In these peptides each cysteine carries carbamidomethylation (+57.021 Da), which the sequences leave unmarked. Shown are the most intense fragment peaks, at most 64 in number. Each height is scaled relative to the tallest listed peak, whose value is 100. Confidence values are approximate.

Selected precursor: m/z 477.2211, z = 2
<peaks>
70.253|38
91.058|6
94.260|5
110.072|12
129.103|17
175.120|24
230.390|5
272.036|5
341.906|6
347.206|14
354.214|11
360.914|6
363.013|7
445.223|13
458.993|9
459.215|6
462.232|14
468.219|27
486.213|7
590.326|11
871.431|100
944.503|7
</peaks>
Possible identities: {"ESM[+15.9949]KDTAR": "confident"}
PTMs: oxidation on M3 | Calculated monoisotopic mass: 952.4284 Da | Mass error: -0.8 ppm | Intensity explained: 30% | Cleavages seen: 4 of 7 | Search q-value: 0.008 | Measured neutral mass: 952.428 Da | Residues whose order the peaks leave open: E1-M3, T6-A7
Marked peaks:
<peaks>
70.253|38 "none"
91.058|6 "none"
94.260|5 "none"
110.072|12 "none"
129.103|17 "none"
175.120|24 "y1"
230.390|5 "none"
272.036|5 "none"
341.906|6 "none"
347.206|14 "y3"
354.214|11 "none"
360.914|6 "none"
363.013|7 "none"
445.223|13 "p-CH4SO^2+"
458.993|9 "none"
459.215|6 "none"
462.232|14 "y4"
468.219|27 "p-H2O^2+"
486.213|7 "none"
590.326|11 "y5"
871.431|100 "none"
944.503|7 "none"
</peaks>

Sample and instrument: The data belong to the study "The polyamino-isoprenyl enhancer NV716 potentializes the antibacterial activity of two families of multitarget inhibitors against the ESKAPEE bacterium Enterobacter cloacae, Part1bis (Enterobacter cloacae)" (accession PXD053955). Organism: Enterobacter cloacae. Sample details: strain: ATCC 23355; material: cell lysate; extract: streptavidin enrichment of click-labelled proteins. The enzyme used for digestion was trypsin. Instrument of acquisition: Q Exactive Plus. Peaks come from MaxQuant's processed lists, in which most multiply charged fragments are given as 1+.